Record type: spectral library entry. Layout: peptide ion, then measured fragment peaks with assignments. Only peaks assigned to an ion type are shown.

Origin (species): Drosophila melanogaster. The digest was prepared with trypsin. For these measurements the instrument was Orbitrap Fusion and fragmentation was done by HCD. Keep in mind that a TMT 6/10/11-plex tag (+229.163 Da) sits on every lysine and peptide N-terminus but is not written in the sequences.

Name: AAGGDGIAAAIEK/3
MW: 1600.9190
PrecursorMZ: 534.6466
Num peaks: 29
143.082 3 AA internal
157.134 5 IA-CO internal
185.129 2 IA internal
214.119 3 AAA internal
215.139 1 IE-CO internal
230.077 1 GGD internal
230.170 10 cleaved tag
243.134 1 IE internal
301.207 3 b1
309.705 2 y3++
372.244 4 b2
376.276 29 y1
429.266 3 b3
486.288 4 b4
487.308 6 y2-H2O
505.319 61 y2
601.315 15 b5
618.403 32 y3
630.342 1 a6
658.336 100 b6
689.440 19 y4
743.426 10 a7
753.411 1 b7-H2O
760.478 10 y5
771.421 28 b7
831.515 6 y6
842.458 13 b8
913.496 7 b9
984.533 6 b10
Confidence: 99%

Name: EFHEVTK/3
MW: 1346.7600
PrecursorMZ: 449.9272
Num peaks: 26
120.081 3 immonium F
183.113 6 VT-H2O internal
201.124 8 VT internal
230.171 29 cleaved tag
257.140 3 FH-CO internal
267.109 2 HE internal
285.135 3 FH internal
322.174 40 b3++
331.219 12 a1
359.213 61 b1
376.276 32 y1
386.696 20 b4++
414.178 2 FHE internal
436.230 1 b5++
459.314 3 y2-H2O
477.325 73 y2
478.288 27 a2
506.282 100 b2
558.383 2 y3-H2O
576.394 31 y3
615.347 12 a3
643.343 22 b3
687.426 5 y4-H2O
705.437 13 y4
744.391 2 a4
772.386 5 b4
Confidence: 99%

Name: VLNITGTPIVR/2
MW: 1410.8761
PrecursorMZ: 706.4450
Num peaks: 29
158.092 6 y1-NH3
175.119 56 y1
183.149 12 PI-CO internal
211.144 13 PI internal
228.134 6 LN internal
230.170 100 cleaved tag
257.161 15 y2-NH3
301.243 52 a1
329.238 67 b1
442.322 30 b2
467.297 23 y4-NH3
484.324 17 y4
528.371 6 a3
556.365 51 b3
641.455 10 a4
642.393 14 y6
669.450 29 b4
697.440 8 precursor-H2O++
697.933 12 precursor-NH3++
743.441 28 y7
770.497 15 b5
827.519 20 b6
856.525 16 y8
900.572 12 a7
910.556 14 b7-H2O
928.566 41 b7
970.568 37 y9
1083.651 64 y10
1138.701 11 b9
Confidence: 99%

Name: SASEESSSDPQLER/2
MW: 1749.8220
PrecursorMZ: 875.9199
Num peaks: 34
175.119 11 y1
226.119 8 PQ internal
230.170 10 cleaved tag
287.135 1 y2-NH3
289.207 3 a1
304.161 1 y2
317.202 7 b1
339.203 4 PQL internal
360.244 3 a2
388.239 6 b2
400.219 2 y3-NH3
417.245 2 y3
447.276 2 a3
468.245 3 PQLE internal
475.271 4 b3
576.319 3 a4
604.314 8 b4
624.347 2 y5-H2O
625.330 6 y5-NH3
642.357 100 y5
705.362 3 a5
733.357 9 b5
820.389 5 b6
866.914 2 precursor-H2O++
889.411 1 b7-H2O
907.421 3 b7
994.453 3 b8
1018.480 2 y9
1091.469 5 b9-H2O
1109.479 35 b9
1147.523 2 y10
1334.591 1 b11
1363.597 2 y12
1434.635 1 y13
Confidence: 99%